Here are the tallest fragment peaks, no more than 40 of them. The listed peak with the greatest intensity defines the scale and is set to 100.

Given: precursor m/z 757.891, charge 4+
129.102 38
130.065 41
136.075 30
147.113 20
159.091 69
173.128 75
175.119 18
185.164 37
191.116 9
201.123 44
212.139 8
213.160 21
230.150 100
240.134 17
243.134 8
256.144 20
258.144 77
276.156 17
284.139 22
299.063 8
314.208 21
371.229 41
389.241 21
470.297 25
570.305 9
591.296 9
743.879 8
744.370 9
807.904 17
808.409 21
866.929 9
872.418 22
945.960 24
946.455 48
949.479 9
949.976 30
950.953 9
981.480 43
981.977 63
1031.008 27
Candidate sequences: unknown
Precursor neutral mass: 3027.535 Da

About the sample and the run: The biological material was derived from Homo sapiens. The sample: material: lens fiber cells; extract: urea-insoluble fraction; lens region: outer nucleus. The proteins underwent trypsin digestion. Recorded with HCD fragmentation (instrument: Q Exactive).